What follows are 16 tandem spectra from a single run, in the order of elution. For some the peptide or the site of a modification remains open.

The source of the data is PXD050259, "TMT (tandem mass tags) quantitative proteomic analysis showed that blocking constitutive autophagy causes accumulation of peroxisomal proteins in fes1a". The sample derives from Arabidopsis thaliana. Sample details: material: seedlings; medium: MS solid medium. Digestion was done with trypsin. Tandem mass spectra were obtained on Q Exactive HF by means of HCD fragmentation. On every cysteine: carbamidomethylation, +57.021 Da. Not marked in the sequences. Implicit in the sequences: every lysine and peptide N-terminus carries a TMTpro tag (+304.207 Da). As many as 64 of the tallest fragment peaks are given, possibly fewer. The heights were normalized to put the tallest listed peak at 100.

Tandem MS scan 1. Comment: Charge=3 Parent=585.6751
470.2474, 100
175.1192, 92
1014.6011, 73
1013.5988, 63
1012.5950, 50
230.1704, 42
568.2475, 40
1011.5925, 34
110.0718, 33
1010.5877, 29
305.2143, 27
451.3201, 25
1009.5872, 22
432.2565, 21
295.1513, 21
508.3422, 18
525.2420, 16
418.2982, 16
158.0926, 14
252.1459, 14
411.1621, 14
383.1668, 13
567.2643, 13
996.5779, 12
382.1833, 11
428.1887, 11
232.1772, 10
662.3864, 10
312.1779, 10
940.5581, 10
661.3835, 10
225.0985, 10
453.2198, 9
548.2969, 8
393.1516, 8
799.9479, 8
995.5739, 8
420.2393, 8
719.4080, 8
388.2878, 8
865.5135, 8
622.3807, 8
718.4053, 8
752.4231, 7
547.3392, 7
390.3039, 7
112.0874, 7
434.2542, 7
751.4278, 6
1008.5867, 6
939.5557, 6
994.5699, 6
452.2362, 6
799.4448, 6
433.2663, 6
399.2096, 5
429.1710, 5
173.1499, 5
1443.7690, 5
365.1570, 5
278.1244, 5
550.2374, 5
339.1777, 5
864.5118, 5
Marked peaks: Imm-R-NH3 at 112.0874 | y1-NH3 at 158.0926 | y1 at 175.1192 | cleaved tag at 305.2143 | y4 at 432.2565 | b1 at 433.2663 | y9++ at 661.3835
Top hit: QQDKVDSIGR with an M+1 precursor [35%]

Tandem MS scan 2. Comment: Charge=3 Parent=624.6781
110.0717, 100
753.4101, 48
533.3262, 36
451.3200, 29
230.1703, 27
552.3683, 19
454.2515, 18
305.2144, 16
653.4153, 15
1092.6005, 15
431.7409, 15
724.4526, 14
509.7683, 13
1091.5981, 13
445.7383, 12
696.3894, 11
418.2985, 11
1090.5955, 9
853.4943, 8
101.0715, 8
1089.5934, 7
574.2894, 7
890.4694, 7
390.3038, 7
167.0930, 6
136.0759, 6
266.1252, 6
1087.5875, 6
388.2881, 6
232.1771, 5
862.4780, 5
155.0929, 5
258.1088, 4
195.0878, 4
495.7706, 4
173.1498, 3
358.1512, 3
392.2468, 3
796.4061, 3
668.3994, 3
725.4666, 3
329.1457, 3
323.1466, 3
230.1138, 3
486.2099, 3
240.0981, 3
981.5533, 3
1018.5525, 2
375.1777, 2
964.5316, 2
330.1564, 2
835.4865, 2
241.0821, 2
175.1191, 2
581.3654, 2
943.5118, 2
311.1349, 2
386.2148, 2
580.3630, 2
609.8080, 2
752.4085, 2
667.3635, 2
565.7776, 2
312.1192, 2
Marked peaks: Imm-Q at 101.0715 | Imm-H at 110.0717 | Imm-Y at 136.0759 | internal GH-CO at 167.0930 | internal GH at 195.0878 | internal QE-CO at 230.1138 | internal QE-H2O at 240.0981 | internal QE at 258.1088 | internal HQ at 266.1252 | cleaved tag at 305.2144 | internal QEA-H2O at 311.1349 | internal GHQ at 323.1466 | internal QEA at 329.1457 | internal YGH at 358.1512 | a1 at 390.3038 | b1 at 418.2985 | b5++ at 445.7383 | y1 at 451.3200 | internal YGHQ at 486.2099 | b6++ at 509.7683 | b2 at 533.3262 | y2 at 552.3683 | b7-NH3++ at 565.7776 | b7++ at 574.2894 | b8++ at 609.8080 | y3 at 653.4153 | a3 at 668.3994 | b3 at 696.3894 | y4 at 724.4526 | b4 at 753.4101 | y5-H2O at 835.4865 | y5 at 853.4943 | a5 at 862.4780 | b5 at 890.4694 | y6-NH3 at 964.5316 | y6 at 981.5533
Top hit: IDYGHQEATTK with an M+1 precursor [99%]
Calculated monoisotopic mass: 1870.0082 Da
Residues the ladder does not order: none

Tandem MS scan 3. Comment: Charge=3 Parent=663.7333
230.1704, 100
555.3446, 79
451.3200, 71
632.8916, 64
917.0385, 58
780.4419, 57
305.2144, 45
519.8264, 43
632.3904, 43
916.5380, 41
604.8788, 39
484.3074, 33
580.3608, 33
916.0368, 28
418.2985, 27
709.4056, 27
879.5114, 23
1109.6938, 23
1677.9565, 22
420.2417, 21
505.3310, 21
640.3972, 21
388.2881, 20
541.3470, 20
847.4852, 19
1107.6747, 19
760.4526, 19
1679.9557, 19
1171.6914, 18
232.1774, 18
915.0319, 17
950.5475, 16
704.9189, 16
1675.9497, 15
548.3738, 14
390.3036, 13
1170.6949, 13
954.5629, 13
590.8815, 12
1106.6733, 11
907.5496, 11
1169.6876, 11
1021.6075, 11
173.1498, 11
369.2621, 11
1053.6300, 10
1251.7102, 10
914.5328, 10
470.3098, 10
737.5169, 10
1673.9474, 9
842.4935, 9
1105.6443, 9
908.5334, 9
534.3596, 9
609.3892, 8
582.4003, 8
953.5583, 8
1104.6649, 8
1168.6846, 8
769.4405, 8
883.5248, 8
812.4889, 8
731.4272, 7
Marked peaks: cleaved tag at 305.2144 | b1++ at 369.2621 | y1 at 451.3200 | b3++ at 484.3074 | b4++ at 519.8264 | b5++ at 555.3446 | y2 at 580.3608 | b6++ at 604.8788 | b7++ at 640.3972 | b8++ at 704.9189 | y3 at 709.4056 | b1 at 737.5169 | b9++ at 769.4405 | y4 at 780.4419 | y5 at 879.5114 | y6 at 950.5475
Top hit: KTEAAVAEEK with an M+1 precursor [99%]
Calculated monoisotopic mass: 1987.1771 Da
Residues the ladder does not order: T2-E3

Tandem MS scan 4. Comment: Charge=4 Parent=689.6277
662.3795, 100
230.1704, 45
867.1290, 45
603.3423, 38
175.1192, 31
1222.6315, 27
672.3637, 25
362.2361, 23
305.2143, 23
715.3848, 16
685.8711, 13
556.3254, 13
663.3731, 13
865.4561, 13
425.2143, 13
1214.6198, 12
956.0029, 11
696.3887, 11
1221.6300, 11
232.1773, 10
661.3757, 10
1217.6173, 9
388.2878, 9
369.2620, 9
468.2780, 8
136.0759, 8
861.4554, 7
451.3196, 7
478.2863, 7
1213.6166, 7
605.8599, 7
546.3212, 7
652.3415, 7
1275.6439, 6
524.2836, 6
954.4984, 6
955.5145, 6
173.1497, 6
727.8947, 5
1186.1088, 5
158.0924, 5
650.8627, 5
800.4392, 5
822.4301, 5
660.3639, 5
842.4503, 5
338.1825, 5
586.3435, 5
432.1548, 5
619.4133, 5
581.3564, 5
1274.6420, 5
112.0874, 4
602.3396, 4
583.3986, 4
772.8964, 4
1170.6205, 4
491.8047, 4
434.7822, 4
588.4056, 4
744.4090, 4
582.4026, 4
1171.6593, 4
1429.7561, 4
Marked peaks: Imm-R-NH3 at 112.0874 | Imm-Y at 136.0759 | y1-NH3 at 158.0924 | y1 at 175.1192 | cleaved tag at 305.2143 | y2 at 338.1825 | b1++ at 369.2620 | y3 at 425.2143 | b2++ at 434.7822 | b3++ at 491.8047 | y4 at 524.2836 | b4++ at 556.3254 | y7++ at 586.3435 | b5++ at 605.8599 | y8++ at 650.8627 | y5 at 652.3415 | b6++ at 663.3731 | y9++ at 715.3848 | b7++ at 727.8947 | b11+++ at 744.4090 | y10++ at 772.8964 | y11++ at 822.4301 | y9 at 1429.7561
Top hit: KMNEVDEESKQVSYR with an M+1 precursor [99%]
Calculated monoisotopic mass: 2753.4840 Da
Residues the ladder does not order: S9-K10

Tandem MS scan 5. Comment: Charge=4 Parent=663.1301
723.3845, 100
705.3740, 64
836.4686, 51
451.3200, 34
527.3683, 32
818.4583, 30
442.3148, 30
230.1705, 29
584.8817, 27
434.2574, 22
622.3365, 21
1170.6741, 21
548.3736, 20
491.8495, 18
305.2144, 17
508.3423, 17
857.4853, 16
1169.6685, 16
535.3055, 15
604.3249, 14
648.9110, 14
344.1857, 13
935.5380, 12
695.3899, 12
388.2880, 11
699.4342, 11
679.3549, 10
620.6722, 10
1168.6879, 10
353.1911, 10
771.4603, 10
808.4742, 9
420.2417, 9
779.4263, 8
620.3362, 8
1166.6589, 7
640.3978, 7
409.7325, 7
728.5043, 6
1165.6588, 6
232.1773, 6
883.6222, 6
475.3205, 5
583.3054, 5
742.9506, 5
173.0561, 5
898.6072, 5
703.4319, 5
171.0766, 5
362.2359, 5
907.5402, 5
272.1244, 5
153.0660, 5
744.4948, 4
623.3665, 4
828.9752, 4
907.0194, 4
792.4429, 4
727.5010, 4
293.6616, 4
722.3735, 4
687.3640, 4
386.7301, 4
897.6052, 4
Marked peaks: internal GD at 173.0561 | internal VGD at 272.1244 | cleaved tag at 305.2144 | b1 at 434.2574 | y2++ at 442.3148 | y1 at 451.3200 | y3++ at 491.8495 | y4++ at 527.3683 | b2 at 535.3055 | y5++ at 584.8817 | b3-H2O at 604.3249 | b3 at 622.3365 | y6-NH3++ at 640.3978 | y6++ at 648.9110 | a4 at 695.3899 | y7++ at 699.4342 | b4-H2O at 705.3740 | b4 at 723.3845 | y8++ at 742.9506 | y9++ at 771.4603 | a5 at 808.4742 | b5-H2O at 818.4583 | y10++ at 828.9752 | b5 at 836.4686 | y11++ at 857.4853 | y2 at 883.6222 | y12++ at 907.0194 | a6 at 907.5402 | b6 at 935.5380
Top hit: ETSTIVGDGSTQDAVKK with an M+1 precursor [99%]
Calculated monoisotopic mass: 2647.4850 Da
Residues the ladder does not order: none

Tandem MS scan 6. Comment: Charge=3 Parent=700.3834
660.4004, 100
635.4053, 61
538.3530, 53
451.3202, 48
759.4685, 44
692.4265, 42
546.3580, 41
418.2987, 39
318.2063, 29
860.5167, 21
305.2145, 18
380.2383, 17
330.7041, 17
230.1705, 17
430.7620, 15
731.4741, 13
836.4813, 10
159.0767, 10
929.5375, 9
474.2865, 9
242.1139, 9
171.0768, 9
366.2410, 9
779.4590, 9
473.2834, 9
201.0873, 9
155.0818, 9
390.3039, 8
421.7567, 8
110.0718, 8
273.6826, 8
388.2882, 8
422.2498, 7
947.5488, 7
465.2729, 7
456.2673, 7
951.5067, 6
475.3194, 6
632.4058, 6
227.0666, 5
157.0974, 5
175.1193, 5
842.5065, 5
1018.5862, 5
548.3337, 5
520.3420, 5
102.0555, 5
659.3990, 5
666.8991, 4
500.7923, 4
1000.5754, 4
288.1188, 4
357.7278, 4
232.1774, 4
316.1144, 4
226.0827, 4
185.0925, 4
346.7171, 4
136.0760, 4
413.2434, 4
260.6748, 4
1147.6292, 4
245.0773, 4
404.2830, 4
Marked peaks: Imm-E at 102.0555 | internal GP at 155.0818 | internal PS-CO at 157.0974 | internal SA at 159.0767 | internal PS at 185.0925 | internal AE at 201.0873 | internal ED-H2O at 227.0666 | internal SGP at 242.1139 | internal ED at 245.0773 | y2-H2O++ at 260.6748 | internal SAE at 288.1188 | cleaved tag at 305.2145 | internal AED at 316.1144 | y3++ at 318.2063 | y4++ at 346.7171 | a1 at 390.3039 | b1 at 418.2987 | y1 at 451.3202 | y2-H2O at 520.3420 | y2 at 538.3530 | b2 at 546.3580 | a3 at 632.4058 | y3 at 635.4053 | b3 at 660.4004 | y4 at 692.4265 | a4 at 731.4741 | b4 at 759.4685 | y5 at 779.4590 | y6 at 836.4813 | b5-H2O at 842.5065 | b5 at 860.5167 | b6-H2O at 929.5375 | b6 at 947.5488 | y7 at 951.5067 | b7-H2O at 1000.5754 | b7 at 1018.5862 | b8 at 1147.6292
Top hit: LQNVTSAEDGSGPSK with an M+1 precursor [99%]
Calculated monoisotopic mass: 2097.1199 Da
Residues the ladder does not order: none

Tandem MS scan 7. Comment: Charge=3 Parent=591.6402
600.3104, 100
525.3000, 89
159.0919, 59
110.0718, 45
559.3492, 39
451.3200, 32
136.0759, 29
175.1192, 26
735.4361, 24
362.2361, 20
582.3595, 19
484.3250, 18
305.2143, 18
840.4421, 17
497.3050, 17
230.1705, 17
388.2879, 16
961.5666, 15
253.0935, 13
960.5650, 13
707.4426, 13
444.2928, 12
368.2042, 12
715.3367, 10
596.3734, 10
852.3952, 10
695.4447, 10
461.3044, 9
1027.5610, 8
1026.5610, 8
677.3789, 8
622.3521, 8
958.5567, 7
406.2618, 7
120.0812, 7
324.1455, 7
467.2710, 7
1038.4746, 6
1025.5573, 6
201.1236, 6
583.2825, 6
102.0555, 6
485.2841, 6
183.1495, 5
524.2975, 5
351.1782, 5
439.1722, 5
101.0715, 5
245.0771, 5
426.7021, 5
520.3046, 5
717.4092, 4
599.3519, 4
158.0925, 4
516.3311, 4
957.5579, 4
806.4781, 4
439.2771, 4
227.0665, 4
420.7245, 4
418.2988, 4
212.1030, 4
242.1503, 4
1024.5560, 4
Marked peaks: Imm-H at 110.0718 | Imm-Y at 136.0759 | Imm-W at 159.0919 | internal PN at 212.1030 | internal HD at 253.0935 | cleaved tag at 305.2143 | internal WH at 324.1455 | b1 at 362.2361 | internal PNR at 368.2042 | y7++ at 426.7021 | internal WHD at 439.1722 | internal PNRV at 467.2710 | a2 at 497.3050 | b2 at 525.3000 | y5-NH3 at 583.2825 | y5 at 600.3104 | b3 at 622.3521 | a4 at 707.4426 | y6 at 715.3367 | b4 at 735.4361 | y7 at 852.3952 | y8 at 1038.4746
Top hit: GYPIWHDPNRVD [99%]
Calculated monoisotopic mass: 1771.8967 Da
Mass error: +1.2 ppm
Residues the ladder does not order: P8-D12

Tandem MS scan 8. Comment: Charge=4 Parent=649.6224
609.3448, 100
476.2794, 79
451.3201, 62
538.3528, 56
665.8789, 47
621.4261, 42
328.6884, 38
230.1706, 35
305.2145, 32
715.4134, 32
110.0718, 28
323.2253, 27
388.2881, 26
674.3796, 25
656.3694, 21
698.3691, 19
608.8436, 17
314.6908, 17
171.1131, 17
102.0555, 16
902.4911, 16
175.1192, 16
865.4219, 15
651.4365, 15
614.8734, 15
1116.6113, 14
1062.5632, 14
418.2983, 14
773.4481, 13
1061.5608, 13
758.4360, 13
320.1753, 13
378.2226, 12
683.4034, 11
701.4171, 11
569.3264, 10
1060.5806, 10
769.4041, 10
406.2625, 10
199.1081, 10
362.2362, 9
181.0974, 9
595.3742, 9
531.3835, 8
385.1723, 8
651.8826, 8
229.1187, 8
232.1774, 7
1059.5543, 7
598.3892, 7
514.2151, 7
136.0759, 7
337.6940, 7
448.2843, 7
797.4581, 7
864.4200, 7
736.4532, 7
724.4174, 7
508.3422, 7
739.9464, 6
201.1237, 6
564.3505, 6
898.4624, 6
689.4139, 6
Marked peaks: Imm-E at 102.0555 | Imm-Y at 136.0759 | cleaved tag at 305.2145 | internal PTGE at 385.1723 | b1 at 406.2625 | y1 at 451.3201 | internal PTGEE at 514.2151 | y2 at 538.3528 | b2 at 569.3264 | y3 at 651.4365 | b6++ at 665.8789 | b3 at 698.3691 | b7++ at 715.4134 | b4 at 769.4041
Top hit: TYEAEKVPTGEELSK with an M+2 precursor [99%]
Calculated monoisotopic mass: 2592.4468 Da
Residues the ladder does not order: E5-K6, P8-E12

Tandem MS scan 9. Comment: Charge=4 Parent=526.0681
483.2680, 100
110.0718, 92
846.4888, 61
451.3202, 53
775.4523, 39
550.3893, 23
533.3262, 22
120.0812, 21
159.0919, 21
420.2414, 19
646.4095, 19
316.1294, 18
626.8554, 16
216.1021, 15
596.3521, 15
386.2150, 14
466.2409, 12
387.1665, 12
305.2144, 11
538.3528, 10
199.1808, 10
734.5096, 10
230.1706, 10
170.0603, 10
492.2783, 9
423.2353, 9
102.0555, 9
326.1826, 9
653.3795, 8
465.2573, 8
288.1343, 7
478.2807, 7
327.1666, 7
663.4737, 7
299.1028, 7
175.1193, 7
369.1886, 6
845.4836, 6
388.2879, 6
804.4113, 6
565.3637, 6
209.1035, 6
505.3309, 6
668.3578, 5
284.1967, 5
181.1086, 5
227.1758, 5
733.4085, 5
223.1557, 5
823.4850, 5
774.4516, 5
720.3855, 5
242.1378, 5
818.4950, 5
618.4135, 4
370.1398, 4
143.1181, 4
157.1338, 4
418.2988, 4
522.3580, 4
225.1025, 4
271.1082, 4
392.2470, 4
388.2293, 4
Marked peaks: cleaved tag at 305.2144 | a1 at 392.2470 | b1 at 420.2414 | y1 at 451.3202 | a2 at 505.3309 | b2 at 533.3262 | y2 at 565.3637 | b6++ at 626.8554
Top hit: DIDGKDVALNK with an M+1 precursor [99%]
Calculated monoisotopic mass: 2099.2408 Da
Residues the ladder does not order: D3-D6, V7-L9

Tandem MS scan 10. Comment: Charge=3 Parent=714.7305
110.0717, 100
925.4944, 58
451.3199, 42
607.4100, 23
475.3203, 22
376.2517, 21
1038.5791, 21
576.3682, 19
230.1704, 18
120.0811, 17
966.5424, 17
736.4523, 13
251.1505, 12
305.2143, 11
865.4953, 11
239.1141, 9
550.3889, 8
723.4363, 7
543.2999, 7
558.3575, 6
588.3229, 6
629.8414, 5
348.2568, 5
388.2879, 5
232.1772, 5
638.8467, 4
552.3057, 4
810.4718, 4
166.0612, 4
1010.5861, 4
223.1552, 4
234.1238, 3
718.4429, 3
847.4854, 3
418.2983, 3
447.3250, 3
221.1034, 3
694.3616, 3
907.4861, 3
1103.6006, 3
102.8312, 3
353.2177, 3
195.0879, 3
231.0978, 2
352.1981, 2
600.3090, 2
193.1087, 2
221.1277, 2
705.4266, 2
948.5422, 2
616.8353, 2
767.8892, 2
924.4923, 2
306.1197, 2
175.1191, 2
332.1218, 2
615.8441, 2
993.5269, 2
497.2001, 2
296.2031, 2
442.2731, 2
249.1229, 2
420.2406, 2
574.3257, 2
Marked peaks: Imm-H at 110.0717 | Imm-F at 120.0811 | internal HT-H2O at 221.1034 | internal TF-CO at 221.1277 | internal LH-CO at 223.1552 | internal TE at 231.0978 | internal HT at 239.1141 | internal TF at 249.1229 | internal LH at 251.1505 | cleaved tag at 305.2143 | a1 at 348.2568 | internal LHT at 352.1981 | b1 at 376.2517 | a2 at 447.3250 | y1 at 451.3199 | b2 at 475.3203 | internal HTEE at 497.2001 | y7-H2O++ at 543.2999 | y2 at 550.3889 | y7++ at 552.3057 | b3-H2O at 558.3575 | b3 at 576.3682 | b8++ at 588.3229 | y3 at 607.4100 | b9-H2O++ at 629.8414 | b9++ at 638.8467 | b10-H2O++ at 694.3616 | b4-H2O at 705.4266 | y4-H2O at 718.4429 | b4 at 723.4363 | y4 at 736.4523 | b11++ at 767.8892 | b5 at 810.4718 | y5-H2O at 847.4854 | y5 at 865.4953 | b6-H2O at 907.4861 | b6 at 925.4944 | y6 at 966.5424 | a7 at 1010.5861 | b7 at 1038.5791 | y7 at 1103.6006
Top hit: AVTFSDLHTEEGVK with an M+1 precursor [99%]
Calculated monoisotopic mass: 2140.1661 Da
Residues the ladder does not order: none

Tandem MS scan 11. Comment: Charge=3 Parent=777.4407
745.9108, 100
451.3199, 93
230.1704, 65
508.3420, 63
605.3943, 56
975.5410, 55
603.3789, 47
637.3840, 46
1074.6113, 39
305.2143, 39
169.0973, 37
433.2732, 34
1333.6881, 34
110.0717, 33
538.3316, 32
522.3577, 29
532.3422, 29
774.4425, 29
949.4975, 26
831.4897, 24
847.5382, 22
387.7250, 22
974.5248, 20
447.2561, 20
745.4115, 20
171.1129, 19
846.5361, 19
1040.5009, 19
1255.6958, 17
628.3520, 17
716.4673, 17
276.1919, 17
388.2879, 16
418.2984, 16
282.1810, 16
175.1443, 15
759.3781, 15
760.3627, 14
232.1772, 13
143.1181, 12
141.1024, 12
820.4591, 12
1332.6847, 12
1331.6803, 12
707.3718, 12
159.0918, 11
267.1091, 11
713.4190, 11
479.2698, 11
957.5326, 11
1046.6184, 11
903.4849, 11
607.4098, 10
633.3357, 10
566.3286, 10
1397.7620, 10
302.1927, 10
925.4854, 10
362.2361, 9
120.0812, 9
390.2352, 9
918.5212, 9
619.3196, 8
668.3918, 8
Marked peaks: Imm-H at 110.0717 | internal PA-CO at 141.1024 | internal VA-CO at 143.1181 | internal PA at 169.0973 | internal VA at 171.1129 | internal EH at 267.1091 | internal PAI at 282.1810 | cleaved tag at 305.2143 | y4++ at 387.7250 | b1 at 433.2732 | y1 at 451.3199 | y2 at 508.3420 | b2 at 532.3422 | b3 at 603.3789 | internal PAIAEH at 619.3196 | y9++ at 628.3520 | y3 at 637.3840 | b4 at 716.4673 | y4 at 774.4425 | b5 at 831.4897 | y5 at 903.4849 | b6 at 918.5212 | b7-H2O at 957.5326 | y6 at 974.5248 | b7 at 975.5410 | a8 at 1046.6184 | b8 at 1074.6113 | y9 at 1255.6958
Top hit: QVALDSGVPAIAEHEGK with an M+1 precursor [99%]
Calculated monoisotopic mass: 2328.2935 Da
Residues the ladder does not order: P9-I11

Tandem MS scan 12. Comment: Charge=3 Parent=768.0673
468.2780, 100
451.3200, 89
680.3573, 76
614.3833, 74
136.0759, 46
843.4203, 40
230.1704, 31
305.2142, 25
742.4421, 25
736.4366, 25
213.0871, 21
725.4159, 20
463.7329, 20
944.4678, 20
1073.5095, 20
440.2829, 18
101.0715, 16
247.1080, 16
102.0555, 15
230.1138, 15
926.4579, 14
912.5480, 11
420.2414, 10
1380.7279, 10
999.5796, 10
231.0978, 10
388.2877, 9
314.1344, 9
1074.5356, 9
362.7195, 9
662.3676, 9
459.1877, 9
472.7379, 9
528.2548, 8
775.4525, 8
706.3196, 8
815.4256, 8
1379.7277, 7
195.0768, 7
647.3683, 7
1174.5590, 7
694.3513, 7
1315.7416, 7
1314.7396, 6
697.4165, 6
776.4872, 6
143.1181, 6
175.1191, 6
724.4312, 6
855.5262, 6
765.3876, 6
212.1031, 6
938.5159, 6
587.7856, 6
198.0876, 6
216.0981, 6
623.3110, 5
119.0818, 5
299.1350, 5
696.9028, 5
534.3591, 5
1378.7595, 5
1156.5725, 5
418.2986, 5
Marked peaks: Imm-Q at 101.0715 | Imm-E at 102.0555 | Imm-Y at 136.0759 | internal QS-H2O at 198.0876 | internal TQ-H2O at 212.1031 | internal PD at 213.0871 | internal QS at 216.0981 | internal TQ at 230.1138 | internal TE at 231.0978 | cleaved tag at 305.2142 | a1 at 440.2829 | y1 at 451.3200 | b1 at 468.2780 | y2 at 614.3833 | b3 at 680.3573 | y3-H2O at 724.4312 | y3-NH3 at 725.4159 | y3 at 742.4421 | a4 at 815.4256 | b4 at 843.4203 | y4 at 855.5262 | y5 at 912.5480 | b5-H2O at 926.4579 | b5 at 944.4678 | y6 at 999.5796 | b6 at 1073.5095 | b7 at 1174.5590
Top hit: YPDYTETQSGLQYK with an M+1 precursor [95%]
Calculated monoisotopic mass: 2300.1822 Da
Residues the ladder does not order: P2-D3

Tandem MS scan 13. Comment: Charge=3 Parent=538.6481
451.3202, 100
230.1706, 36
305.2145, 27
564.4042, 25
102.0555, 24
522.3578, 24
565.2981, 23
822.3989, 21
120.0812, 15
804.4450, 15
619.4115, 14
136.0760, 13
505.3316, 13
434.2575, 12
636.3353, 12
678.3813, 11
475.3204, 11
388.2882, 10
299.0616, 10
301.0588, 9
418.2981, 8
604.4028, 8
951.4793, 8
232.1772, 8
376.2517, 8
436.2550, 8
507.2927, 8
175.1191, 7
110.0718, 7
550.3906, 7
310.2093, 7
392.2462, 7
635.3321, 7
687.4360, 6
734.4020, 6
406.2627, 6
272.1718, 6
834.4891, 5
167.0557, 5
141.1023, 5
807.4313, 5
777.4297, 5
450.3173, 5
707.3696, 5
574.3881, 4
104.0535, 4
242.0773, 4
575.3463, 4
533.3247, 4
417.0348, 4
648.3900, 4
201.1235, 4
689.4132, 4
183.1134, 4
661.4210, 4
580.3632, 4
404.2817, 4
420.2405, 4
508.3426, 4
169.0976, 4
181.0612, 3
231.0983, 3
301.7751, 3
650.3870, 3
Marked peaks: Imm-E at 102.0555 | Imm-M at 104.0535 | cleaved tag at 305.2145 | b1 at 436.2550 | y1 at 451.3202 | b2 at 507.2927 | y2 at 564.4042 | b3 at 636.3353 | y3-NH3 at 661.4210 | b4 at 707.3696 | b5 at 822.3989
Top hit: MAEADLNIK with an M+1 precursor [99%]
Calculated monoisotopic mass: 1611.9151 Da
Residues the ladder does not order: L6-N7

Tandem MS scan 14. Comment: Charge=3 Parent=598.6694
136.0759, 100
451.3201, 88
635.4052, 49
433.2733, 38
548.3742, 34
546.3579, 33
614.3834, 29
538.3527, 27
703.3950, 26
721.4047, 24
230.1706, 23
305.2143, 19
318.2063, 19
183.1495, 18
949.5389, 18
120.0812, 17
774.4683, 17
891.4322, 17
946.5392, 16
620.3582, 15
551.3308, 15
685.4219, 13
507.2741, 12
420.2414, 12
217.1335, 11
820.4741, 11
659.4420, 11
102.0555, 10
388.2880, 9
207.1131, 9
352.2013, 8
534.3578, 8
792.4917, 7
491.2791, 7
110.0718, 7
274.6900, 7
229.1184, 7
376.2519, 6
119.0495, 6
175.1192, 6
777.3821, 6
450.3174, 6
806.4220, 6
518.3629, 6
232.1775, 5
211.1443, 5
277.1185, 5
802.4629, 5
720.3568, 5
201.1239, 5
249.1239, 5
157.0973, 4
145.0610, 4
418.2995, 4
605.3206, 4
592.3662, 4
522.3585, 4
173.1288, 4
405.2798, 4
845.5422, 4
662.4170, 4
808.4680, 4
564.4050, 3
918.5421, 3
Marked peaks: Imm-Y at 136.0759 | cleaved tag at 305.2143 | a1 at 405.2798 | b1 at 433.2733 | y1 at 451.3201 | a2 at 518.3629 | b2 at 546.3579 | y2 at 614.3834 | b3 at 659.4420 | y3 at 685.4219 | b4 at 774.4683
Top hit: QILDN[+0.9840]GYAYK [90%]
Calculated monoisotopic mass: 1792.9856 Da
Mass error: +0.4 ppm
Residues the ladder does not order: N5-Y7

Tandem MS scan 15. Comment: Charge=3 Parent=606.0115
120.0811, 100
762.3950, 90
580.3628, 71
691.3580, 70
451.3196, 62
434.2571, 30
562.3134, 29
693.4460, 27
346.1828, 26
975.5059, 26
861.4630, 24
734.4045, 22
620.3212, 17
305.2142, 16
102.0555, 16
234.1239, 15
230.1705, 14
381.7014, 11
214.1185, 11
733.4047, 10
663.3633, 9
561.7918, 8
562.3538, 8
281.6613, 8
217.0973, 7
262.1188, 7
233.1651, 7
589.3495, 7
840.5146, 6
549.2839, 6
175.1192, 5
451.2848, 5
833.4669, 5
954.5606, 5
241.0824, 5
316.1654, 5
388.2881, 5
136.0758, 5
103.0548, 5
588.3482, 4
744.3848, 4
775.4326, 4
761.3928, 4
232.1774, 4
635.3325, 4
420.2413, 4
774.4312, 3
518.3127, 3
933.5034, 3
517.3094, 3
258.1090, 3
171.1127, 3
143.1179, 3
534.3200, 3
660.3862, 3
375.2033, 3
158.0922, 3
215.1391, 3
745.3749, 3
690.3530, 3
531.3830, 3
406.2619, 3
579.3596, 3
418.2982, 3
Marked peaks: Imm-E at 102.0555 | Imm-F at 120.0811 | internal AV-CO at 143.1179 | internal AV at 171.1127 | internal VN at 214.1185 | internal NF-CO at 234.1239 | internal QE at 258.1090 | internal NF at 262.1188 | cleaved tag at 305.2142 | internal NFL at 375.2033 | a1 at 406.2619 | b1 at 434.2571 | y1 at 451.3196 | y6-H2O++ at 518.3127 | a2 at 534.3200 | b2 at 562.3134 | y2-H2O at 562.3538 | y2 at 580.3628 | a3 at 663.3633 | b3 at 691.3580 | y3 at 693.4460 | a4 at 734.4045 | b4-H2O at 744.3848 | b4-NH3 at 745.3749 | b4 at 762.3950 | a5 at 833.4669 | y4 at 840.5146 | b5 at 861.4630 | y5 at 954.5606 | b6 at 975.5059
Top hit: EQEAVNFLEK with an M+1 precursor [99%]
Calculated monoisotopic mass: 1814.0071 Da
Residues the ladder does not order: none

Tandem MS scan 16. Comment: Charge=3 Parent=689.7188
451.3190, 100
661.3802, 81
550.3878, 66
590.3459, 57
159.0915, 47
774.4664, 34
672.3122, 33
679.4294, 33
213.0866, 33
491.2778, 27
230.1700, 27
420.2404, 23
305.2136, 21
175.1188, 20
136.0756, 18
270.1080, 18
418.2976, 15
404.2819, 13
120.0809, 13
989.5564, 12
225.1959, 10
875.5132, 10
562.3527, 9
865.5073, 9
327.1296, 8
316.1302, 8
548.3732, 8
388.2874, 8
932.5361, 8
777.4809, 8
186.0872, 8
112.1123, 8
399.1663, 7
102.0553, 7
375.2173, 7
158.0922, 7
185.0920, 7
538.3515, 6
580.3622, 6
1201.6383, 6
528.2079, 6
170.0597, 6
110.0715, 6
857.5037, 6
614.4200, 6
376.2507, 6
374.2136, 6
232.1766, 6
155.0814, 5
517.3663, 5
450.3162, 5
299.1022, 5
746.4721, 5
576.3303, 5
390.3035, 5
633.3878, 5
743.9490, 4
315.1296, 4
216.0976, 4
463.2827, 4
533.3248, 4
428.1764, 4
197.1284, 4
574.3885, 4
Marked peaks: Imm-E at 102.0553 | internal GP at 155.0814 | Imm-W at 159.0915 | internal PD-CO at 185.0920 | internal PD at 213.0866 | internal TGG at 216.0976 | internal GPD at 270.1080 | cleaved tag at 305.2136 | internal WE at 316.1302 | internal GGPD at 327.1296 | internal PDW at 399.1663 | b1 at 420.2404 | y1 at 451.3190 | a2 at 463.2827 | b2 at 491.2778 | internal PDWE at 528.2079 | y2 at 550.3878 | a3 at 562.3527 | b3 at 590.3459 | a4 at 633.3878 | b4 at 661.3802 | y3 at 679.4294 | a5 at 746.4721 | b5 at 774.4664 | b6-H2O at 857.5037 | y4 at 865.5073 | b6 at 875.5132 | b7 at 932.5361 | b8 at 989.5564 | b10 at 1201.6383
Top hit: DAVALTGGPDWEVK with an M+1 precursor [99%]
Calculated monoisotopic mass: 2065.1341 Da
Residues the ladder does not order: P9-D10